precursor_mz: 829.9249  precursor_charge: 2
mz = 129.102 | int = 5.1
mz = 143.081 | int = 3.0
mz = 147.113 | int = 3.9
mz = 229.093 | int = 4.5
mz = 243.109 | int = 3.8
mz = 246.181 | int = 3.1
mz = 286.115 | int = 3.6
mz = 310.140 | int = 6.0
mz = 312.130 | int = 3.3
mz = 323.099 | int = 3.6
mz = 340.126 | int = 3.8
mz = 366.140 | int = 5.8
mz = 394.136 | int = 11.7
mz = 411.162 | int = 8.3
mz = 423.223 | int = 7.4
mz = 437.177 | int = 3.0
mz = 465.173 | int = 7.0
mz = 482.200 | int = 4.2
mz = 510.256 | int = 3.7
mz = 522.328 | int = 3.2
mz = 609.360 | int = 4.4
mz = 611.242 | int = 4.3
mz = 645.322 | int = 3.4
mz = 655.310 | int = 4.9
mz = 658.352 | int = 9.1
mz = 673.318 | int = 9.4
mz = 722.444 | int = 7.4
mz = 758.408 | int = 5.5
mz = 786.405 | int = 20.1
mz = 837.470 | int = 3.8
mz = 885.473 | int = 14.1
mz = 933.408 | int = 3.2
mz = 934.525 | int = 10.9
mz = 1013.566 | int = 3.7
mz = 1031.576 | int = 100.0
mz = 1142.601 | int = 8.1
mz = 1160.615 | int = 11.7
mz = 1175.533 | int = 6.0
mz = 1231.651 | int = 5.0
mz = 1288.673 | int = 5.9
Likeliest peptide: AANNGAEPPDLSYIVK
Assignment confidence: 99%
Competing matches: none close
Modified residues: none
Theoretical neutral mass: 1657.8312 Da
Explained intensity: 69%
Bonds covered: 12 of 15
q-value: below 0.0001
Protein's organism: Schistosoma mansoni
Order taken from the database: Y13-I14
Fragment matches:
m/z 1031.576: y9
m/z 1160.615: y10
m/z 934.525: y8
m/z 673.318: internal PPDLSY
m/z 411.162: b5-NH3
m/z 1142.601: y10-H2O
m/z 722.444: y6
m/z 423.223: internal PPDL
m/z 310.140: internal PPD
m/z 1288.673: y12
m/z 129.102: y1-H2O
m/z 1231.651: y11
m/z 229.093: internal NN
m/z 609.360: y5
m/z 611.242: b7-NH3
m/z 482.200: b6-NH3
m/z 147.113: y1
m/z 837.470: y7
m/z 243.109: internal NGA
m/z 1013.566: y9-H2O
m/z 510.256: internal PPDLS
m/z 286.115: internal NNG
m/z 522.328: y4
m/z 246.181: y2
m/z 143.081: b2

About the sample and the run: The sample was sourced from Schistosoma mansoni. The study maps the proteins of the esophagus and gut of adult Schistosoma mansoni to find vaccine candidates targeted by protective immunity. Dissected esophageal fragments and male heads were compared by shotgun proteomics with the posterior third of the male body, used as a reference proteome for relative quantification. The proteins were cleaved with trypsin.